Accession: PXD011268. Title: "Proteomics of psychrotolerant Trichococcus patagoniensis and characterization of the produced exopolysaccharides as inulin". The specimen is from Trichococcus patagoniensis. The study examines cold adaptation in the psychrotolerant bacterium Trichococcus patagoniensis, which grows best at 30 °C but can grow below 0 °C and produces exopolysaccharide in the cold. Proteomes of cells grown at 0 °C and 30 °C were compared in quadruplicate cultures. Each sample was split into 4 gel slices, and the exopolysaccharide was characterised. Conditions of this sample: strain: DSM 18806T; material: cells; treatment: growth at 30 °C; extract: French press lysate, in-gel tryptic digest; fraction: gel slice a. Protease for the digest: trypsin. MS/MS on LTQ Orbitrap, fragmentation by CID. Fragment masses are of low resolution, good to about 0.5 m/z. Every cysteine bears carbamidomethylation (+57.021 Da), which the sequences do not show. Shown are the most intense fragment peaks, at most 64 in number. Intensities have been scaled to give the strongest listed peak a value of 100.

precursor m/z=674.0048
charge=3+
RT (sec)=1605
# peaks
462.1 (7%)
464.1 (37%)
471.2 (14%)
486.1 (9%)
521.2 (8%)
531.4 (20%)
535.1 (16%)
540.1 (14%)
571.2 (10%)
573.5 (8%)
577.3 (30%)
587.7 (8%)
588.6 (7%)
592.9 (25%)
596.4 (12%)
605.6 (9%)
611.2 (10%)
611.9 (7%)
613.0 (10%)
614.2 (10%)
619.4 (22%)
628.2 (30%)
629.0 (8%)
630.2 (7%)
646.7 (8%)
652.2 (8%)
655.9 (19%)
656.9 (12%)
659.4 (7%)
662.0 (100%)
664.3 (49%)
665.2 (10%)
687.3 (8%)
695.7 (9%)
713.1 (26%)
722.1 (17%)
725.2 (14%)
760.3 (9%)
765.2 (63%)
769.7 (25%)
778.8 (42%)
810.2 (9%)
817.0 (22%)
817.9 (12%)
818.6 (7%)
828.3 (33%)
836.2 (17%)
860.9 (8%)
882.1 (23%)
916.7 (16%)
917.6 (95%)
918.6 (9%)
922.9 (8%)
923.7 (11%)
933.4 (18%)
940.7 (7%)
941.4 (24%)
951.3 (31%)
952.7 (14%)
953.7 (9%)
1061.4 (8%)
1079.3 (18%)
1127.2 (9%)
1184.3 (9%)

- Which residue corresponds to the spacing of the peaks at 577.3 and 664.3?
  Observed 87.0, residue mass 87.0, matched to serine (S).

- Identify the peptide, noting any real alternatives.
  1. AIKEEVGTIQDATSLCER 99%

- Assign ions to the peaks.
  464.1 -> y3 | 577.3 -> y4 | 664.3 -> y5 | 765.2 -> y6 | 836.2 -> y7 | 951.3 -> y8 | 1079.3 -> y9 | 540.1 -> y9^2+ | 725.2 -> y13^2+ | 571.2 -> b5 | 828.3 -> b8 | 941.4 -> b9 | 471.2 -> b9^2+ | 535.1 -> b10^2+ | 1184.3 -> b11 | 592.9 -> b11^2+ | 628.2 -> b12^2+ | 722.1 -> b14^2+ | 778.8 -> b15^2+ | 923.7 -> b17^2+ | 1061.4 -> y9-18 | 587.7 -> y10-18^2+ | 652.2 -> b6-18 | 619.4 -> b12-18^2+ | 665.2 -> y5 13C

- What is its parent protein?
  Isoleucine--tRNA ligase (ileS, A0A2T5IR36), residues 891 to 908.

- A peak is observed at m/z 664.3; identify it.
  You are looking at y5 at m/z 664.3, which corresponds to the last 5 residues (SLCER), charge 1+.